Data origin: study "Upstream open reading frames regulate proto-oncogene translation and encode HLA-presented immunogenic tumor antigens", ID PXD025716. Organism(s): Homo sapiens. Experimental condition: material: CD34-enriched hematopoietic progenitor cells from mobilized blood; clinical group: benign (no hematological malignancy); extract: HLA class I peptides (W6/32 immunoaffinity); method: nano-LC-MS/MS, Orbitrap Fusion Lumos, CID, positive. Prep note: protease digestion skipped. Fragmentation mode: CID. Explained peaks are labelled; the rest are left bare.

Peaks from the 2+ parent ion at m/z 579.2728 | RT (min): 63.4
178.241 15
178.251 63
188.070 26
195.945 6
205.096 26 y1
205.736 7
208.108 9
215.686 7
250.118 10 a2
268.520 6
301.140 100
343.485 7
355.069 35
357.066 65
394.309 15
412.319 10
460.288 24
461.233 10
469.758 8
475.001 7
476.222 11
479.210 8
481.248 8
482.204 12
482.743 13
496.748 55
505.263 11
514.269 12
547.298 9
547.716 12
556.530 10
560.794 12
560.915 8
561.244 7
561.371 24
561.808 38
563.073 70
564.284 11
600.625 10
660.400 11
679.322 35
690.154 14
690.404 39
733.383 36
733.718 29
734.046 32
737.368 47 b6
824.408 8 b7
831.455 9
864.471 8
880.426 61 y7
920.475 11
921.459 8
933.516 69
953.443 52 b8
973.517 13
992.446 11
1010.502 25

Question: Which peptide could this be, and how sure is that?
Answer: NYGRVFSEW
Confidence: 0.99
Alternative assignments: none

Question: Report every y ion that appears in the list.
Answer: y1 and y7.

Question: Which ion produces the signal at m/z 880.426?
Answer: The ion y7 accounts for m/z 880.426: the last 7 residues (GRVFSEW), charge 1+.